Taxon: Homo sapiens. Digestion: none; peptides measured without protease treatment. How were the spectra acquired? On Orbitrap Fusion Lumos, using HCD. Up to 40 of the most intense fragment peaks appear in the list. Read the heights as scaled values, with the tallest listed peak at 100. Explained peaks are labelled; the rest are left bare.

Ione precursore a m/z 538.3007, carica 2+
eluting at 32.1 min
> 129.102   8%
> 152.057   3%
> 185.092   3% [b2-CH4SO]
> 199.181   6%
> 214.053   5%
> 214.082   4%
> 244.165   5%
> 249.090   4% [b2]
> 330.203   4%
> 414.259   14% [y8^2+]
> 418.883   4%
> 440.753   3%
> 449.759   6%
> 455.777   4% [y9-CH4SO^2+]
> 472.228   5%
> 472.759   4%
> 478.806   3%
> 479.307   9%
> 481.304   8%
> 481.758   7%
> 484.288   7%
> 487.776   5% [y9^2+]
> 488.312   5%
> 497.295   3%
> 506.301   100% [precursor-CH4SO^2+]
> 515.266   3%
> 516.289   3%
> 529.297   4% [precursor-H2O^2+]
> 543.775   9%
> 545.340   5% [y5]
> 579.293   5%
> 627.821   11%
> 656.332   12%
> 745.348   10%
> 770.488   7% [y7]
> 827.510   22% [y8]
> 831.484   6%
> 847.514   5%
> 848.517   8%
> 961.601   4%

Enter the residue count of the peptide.
A total of 10 residues.

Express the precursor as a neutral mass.
M = (m/z − 1.00728) × 2 = 1074.587 Da.

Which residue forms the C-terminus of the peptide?
That is leucine or isoleucine (L/I).

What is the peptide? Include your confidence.
TM(+15.99)GPKGRTVI, probability 99%

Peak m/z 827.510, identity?
At m/z 827.510: y8, corresponding to the last 8 residues (GPKGRTVI), charge 1+.

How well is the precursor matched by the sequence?
The calculated m/z comes out at 538.3001, for an error of +1.2 ppm.

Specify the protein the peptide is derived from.
60 kDa heat shock protein, mitochondrial (HSPD1, P10809), residues 54 to 63.